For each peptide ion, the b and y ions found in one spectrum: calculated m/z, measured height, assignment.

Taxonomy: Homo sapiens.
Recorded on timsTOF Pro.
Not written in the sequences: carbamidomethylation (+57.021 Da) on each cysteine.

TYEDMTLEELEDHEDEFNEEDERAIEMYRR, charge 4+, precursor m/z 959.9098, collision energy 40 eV
(1354.57) 100 [b11]
(612.32) 95 [y9++]
(854.36) 83 [b7]
(394.16) 79 [b3]
(265.12) 78 [b2]
(990.39) 77 [b16++]
(1184.52) 71 [y18++]
(1242.03) 62 [y19++]
(669.83) 59 [y10++]
(741.28) 53 [b6]
(640.23) 44 [b5]
(1185.47) 19 [b19++]
(509.19) 9 [b4]

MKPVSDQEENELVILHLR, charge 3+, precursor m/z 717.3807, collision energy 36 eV
(651.43) 100 [y5]
(496.82) 90 [y8++]
(946.00) 63 [y16++]
(288.20) 52 [y2]
(746.91) 52 [y12++]
(750.50) 49 [y6]
(847.94) 47 [y14++]
(658.32) 44 [b6]
(804.42) 38 [y13++]
(1287.55) 34 [b11]
(1106.67) 33 [y9]
(1044.47) 32 [b9]
(644.28) 27 [b11++]
(538.35) 25 [y4]
(863.58) 24 [y7]
(456.26) 24 [b4]
(425.26) 22 [y3]
(915.42) 20 [b8]
(1400.64) 17 [b12]
(992.63) 11 [y8]

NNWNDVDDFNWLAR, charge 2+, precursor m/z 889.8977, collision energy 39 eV
(415.17) 100 [b3]
(1036.48) 100 [y8]
(644.24) 89 [b5]
(359.24) 79 [y3]
(1135.55) 74 [y9]
(806.43) 69 [y6]
(545.32) 68 [y4]
(659.36) 68 [y5]
(921.46) 64 [y7]
(529.22) 57 [b4]
(743.31) 55 [b6]
(973.36) 45 [b8]
(858.34) 27 [b7]
(1250.58) 19 [y10]
(1364.62) 8 [y11]

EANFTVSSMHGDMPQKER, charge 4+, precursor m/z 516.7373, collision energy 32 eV
(549.26) 100 [y9++]
(329.19) 88 [y5++]
(701.81) 73 [y12++]
(614.78) 57 [y10++]
(788.41) 45 [y6]
(560.32) 43 [y4]
(903.44) 43 [y7]
(960.46) 36 [y8]
(751.35) 28 [y13++]
(432.26) 27 [y3]
(657.37) 24 [y5]